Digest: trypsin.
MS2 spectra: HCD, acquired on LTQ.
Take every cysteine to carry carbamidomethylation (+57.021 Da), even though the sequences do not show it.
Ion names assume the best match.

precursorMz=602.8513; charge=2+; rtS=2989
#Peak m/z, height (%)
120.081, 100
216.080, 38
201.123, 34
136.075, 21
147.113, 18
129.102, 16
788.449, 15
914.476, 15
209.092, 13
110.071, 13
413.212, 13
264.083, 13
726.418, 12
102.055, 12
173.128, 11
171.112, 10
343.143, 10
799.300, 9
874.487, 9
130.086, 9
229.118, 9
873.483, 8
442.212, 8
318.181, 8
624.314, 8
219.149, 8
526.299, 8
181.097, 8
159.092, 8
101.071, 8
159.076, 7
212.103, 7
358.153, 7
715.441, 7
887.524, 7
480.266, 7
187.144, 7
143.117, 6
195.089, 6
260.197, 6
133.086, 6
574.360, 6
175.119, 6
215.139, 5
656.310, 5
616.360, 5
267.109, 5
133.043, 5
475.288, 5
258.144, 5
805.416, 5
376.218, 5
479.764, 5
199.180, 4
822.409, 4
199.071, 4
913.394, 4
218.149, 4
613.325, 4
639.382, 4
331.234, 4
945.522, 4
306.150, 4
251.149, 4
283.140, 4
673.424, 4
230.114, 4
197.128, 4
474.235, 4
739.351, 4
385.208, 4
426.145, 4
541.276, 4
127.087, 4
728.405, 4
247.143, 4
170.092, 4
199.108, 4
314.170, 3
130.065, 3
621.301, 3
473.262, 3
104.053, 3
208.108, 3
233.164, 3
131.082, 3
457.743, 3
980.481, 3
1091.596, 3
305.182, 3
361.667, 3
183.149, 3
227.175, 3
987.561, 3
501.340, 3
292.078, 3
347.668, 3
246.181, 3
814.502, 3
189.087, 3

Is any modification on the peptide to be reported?
Negative.

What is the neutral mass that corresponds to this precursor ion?
Take the m/z, subtract 1.00728, multiply what remains by 2, and you get 1203.688 Da.

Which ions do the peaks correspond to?
147.113: y1 | 305.182: y3 | 376.218: y4 | 475.288: y5 | 574.360: y6 | 673.424: y7 | 788.449: y8 | 887.524: y9 | 1091.596: y11 | 171.112: b2 | 318.181: b3 | 129.102: y1-H2O | 130.086: y1-NH3 | 613.325: b6-H2O | 143.117: a2 | 212.103: int(AAS-H2O) | 230.114: int(AAS) | 314.170: int(VDV) | 120.081: imm. F

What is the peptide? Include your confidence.
LGFVDVVVAASK
How sure: 0.98

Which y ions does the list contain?
y1, y3, y4, y5, y6, y7, y8, y9 and y11.

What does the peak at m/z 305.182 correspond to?
mz=305.182; ion=y3; description=the last 3 residues (ASK), charge 1+